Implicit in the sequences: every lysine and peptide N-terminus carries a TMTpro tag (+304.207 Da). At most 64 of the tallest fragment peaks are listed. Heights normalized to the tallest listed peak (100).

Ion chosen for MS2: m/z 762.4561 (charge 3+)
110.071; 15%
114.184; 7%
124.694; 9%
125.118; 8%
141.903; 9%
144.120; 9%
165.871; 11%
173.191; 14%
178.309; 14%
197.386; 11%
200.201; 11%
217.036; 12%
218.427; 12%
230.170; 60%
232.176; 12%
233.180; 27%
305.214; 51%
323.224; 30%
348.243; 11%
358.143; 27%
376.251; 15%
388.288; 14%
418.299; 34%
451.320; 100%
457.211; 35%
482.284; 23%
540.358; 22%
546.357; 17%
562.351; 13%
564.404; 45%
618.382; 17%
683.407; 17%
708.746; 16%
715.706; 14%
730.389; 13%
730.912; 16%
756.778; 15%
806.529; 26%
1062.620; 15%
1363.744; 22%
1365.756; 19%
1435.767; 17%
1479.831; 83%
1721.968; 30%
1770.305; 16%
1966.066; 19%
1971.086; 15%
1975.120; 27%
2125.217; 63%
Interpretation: LKQEQEDLELK [confident, 99%]
Formula: C83[13C]21H176N18[15N]6O31
Theoretical neutral mass: 2284.3460 Da
Intensity explained: 37%
Protein's organism: Mus musculus
Residues the ladder does not order: Q3-Q5, E6-D7, L8-E9
Fragment ions:
- intact tag, 305.214
- b1+, 418.299
- y1+, 451.320
- y2+, 564.404
- b5++, 618.382
- precursor-NH3+++, 756.778
- y4+, 806.529
- y9+, 1435.767
- b7+, 1479.831
- b9+, 1721.968

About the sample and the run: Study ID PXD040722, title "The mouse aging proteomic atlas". Sample source (organism): Mus musculus. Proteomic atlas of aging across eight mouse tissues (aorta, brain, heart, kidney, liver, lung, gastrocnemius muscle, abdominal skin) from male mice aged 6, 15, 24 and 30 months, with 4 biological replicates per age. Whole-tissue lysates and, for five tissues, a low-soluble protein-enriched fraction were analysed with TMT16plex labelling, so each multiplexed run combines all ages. Recorded for this sample: strain: C57BL/6J; genotype: wild type; mixed in run: ages 6, 15, 24 and 30 months. Cleaved with trypsin. Data were collected on Orbitrap Fusion Lumos.